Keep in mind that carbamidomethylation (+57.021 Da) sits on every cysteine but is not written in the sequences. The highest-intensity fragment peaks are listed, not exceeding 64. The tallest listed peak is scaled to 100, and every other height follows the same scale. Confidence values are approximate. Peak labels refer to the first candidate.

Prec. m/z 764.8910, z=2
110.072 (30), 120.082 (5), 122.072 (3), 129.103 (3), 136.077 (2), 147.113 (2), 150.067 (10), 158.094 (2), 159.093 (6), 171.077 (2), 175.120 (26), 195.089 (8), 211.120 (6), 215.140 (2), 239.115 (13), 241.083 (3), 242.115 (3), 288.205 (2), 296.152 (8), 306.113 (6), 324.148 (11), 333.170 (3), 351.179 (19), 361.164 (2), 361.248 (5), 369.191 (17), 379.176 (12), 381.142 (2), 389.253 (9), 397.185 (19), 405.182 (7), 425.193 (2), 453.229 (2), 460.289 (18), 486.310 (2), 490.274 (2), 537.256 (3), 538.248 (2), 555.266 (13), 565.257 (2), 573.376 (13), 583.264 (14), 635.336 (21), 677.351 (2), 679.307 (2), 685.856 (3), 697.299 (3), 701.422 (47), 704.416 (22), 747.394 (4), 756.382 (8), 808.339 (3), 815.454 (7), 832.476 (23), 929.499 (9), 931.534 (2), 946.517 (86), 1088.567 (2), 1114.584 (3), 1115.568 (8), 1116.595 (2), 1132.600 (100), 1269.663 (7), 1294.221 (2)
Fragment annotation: immonium H = 110.07, y1-NH3+ = 158.09, immonium W = 159.09, y1+ = 175.12, internal TH-CO = 211.12, internal TL = 215.14, internal TH = 239.12, b3-H2O+ = 242.12, y2+ = 288.21, internal HW-CO = 296.15, internal HW = 324.15, a4+ = 369.19, b4-H2O+ = 379.18, y3+ = 389.25, b4+ = 397.19, internal THW = 425.19, y4+ = 460.29, b5-H2O+ = 565.26, y5+ = 573.38, b5+ = 583.26, y10++ = 635.34, y11-NH3++ = 677.35, y11++ = 685.86, y6+ = 704.42, p-NH3++ = 756.38, b7-NH3+ = 808.34, y7-NH3+ = 815.45, y7+ = 832.48, y8-NH3+ = 929.50, y8+ = 946.52, y9-H2O+ = 1114.58, y9-NH3+ = 1115.57, y9+ = 1132.60, y10+ = 1269.66
First choice: GTTHWNQMLATLR, secure, 99%
Formula: C66H105N21O19S; Monoisotopic mass: 1527.7616 Da; Share of listed intensity explained: 75%

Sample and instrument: Organism(s): Homo sapiens. Fragmentation type: HCD.